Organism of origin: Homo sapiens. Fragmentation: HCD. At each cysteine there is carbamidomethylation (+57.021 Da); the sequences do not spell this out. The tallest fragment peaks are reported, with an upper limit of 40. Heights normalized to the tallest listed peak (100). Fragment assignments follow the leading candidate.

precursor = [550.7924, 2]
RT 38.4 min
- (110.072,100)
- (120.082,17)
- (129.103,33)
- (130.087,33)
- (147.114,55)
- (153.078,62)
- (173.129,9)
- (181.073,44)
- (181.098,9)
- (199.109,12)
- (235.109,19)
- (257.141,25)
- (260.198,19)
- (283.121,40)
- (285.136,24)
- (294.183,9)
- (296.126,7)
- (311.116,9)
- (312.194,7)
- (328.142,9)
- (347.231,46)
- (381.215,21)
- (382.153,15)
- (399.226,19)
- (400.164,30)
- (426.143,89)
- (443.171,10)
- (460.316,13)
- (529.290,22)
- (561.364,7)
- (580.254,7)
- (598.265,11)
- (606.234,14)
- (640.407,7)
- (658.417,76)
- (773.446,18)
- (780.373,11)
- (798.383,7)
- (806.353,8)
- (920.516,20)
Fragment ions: imm. H at 110.072 | imm. F at 120.082 | y1-H2O at 129.103 | y1-NH3 at 130.087 | y1 at 147.114 | a1 at 153.078 | b1 at 181.073 | PT-H2O internal at 181.098 | PT internal at 199.109 | y2 at 260.198 | PTI-H2O internal at 294.183 | PTI internal at 312.194 | b2 at 328.142 | y3 at 347.231 | PTIS internal at 399.226 | b3 at 443.171 | y4 at 460.316 | y5 at 561.364 | y6-H2O at 640.407 | y6 at 658.417 | y7 at 773.446 | y8 at 920.516
Peptide call: (+43.01)-HFDPTISLK
Match confidence: 99%
Mods: carbamylation on the N-terminus
Matched intensity: 63%
Bond coverage: 8 of 8
Source protein: Betaine--homocysteine S-methyltransferase 1 (BHMT, Q93088)
Residues: 218-226
Taxon: Homo sapiens
Residues whose order the peaks leave open: none